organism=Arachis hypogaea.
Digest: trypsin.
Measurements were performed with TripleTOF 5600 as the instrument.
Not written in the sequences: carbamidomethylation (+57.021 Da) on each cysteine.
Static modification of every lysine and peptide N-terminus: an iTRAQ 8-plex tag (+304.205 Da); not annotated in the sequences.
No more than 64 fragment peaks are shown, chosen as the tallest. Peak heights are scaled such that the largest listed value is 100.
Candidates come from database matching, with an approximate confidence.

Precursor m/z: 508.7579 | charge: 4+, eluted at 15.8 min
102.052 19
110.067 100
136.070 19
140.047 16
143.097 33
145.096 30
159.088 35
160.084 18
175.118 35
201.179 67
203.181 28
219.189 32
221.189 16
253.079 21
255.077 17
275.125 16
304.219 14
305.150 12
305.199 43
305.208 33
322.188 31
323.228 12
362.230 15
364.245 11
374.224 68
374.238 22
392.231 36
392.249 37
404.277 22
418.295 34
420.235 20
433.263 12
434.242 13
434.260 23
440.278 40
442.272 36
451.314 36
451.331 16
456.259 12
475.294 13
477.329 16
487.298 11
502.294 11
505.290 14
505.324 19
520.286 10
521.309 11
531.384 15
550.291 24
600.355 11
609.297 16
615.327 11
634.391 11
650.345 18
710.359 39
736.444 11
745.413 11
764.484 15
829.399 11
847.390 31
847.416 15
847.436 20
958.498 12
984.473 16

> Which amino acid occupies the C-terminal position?
That is arginine (R).

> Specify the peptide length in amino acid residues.
It contains 15 residues.

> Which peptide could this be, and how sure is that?
SLEEDVAHHTTGEFR
P(correct): 0.99

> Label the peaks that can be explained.
175.118 y_1 | 305.150 y_5^2+ | 322.188 y_2 | 364.245 a_1 | 392.249 b_1 | 477.329 a_2 | 505.324 b_2 | 609.297 y_5 | 710.359 y_6 | 745.413 b_4-18 | 829.399 y_7-18 | 847.416 y_7 | 984.473 y_8